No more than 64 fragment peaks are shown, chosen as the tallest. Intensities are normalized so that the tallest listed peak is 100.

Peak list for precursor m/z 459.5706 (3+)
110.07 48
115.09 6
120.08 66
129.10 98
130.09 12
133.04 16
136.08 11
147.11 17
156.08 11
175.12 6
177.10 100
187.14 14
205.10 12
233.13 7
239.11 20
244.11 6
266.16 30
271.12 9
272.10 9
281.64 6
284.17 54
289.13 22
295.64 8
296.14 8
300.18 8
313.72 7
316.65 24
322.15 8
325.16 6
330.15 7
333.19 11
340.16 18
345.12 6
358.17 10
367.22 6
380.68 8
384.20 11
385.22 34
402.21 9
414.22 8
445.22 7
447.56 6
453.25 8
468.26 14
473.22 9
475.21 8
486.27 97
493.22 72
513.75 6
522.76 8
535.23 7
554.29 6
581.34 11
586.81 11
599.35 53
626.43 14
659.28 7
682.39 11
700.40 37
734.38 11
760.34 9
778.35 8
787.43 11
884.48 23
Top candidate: GFKC(+57.02)PSTLTTHK [99%]
Elemental formula: C60H97N17O18S | Explained intensity: 81% | Neutral mass: 1375.690 Da | Order not shown by the fragments: G1-F2
Fragment ions:
110.07 48 H immonium
115.09 6 ?
120.08 66 F immonium
129.10 98 y1-H2O
130.09 12 y1-NH3
133.04 16 C(cam) immonium
136.08 11 ?
147.11 17 y1
156.08 11 ?
175.12 6 ?
177.10 100 a2
187.14 14 ?
205.10 12 b2
233.13 7 ?
239.11 20 internal-TH
244.11 6 ?
266.16 30 y2-H2O
271.12 9 ?
272.10 9 ?
281.64 6 ?
284.17 54 y2
289.13 22 internal-KC(+57.02)
295.64 8 b5++
296.14 8 ?
300.18 8 y5++
313.72 7 ?
316.65 24 ?
322.15 8 internal-TTH-H2O
325.16 6 ?
330.15 7 b6-H2O++
333.19 11 b3
340.16 18 internal-TTH
345.12 6 internal-C(+57.02)PS
358.17 10 ?
367.22 6 ?
380.68 8 b7-H2O++
384.20 11 ?
385.22 34 y3
402.21 9 ?
414.22 8 ?
445.22 7 ?
447.56 6 ?
453.25 8 internal-LTTH
468.26 14 y4-H2O
473.22 9 internal-KC(+57.02)PS
475.21 8 b4-H2O
486.27 97 y4
493.22 72 b4
513.75 6 y9-H2O++
522.76 8 y9++
535.23 7 ?
554.29 6 ?
581.34 11 y5-H2O
586.81 11 y10++
599.35 53 y5
626.43 14 ?
659.28 7 ?
682.39 11 y6-H2O
700.40 37 y6
734.38 11 ?
760.34 9 b7-H2O
778.35 8 b7
787.43 11 y7
884.48 23 y8

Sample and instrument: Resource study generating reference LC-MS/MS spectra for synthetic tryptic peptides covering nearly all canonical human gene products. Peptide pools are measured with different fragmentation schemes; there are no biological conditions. The peptide ions were fragmented by HCD. Sample: chemically synthesised peptides.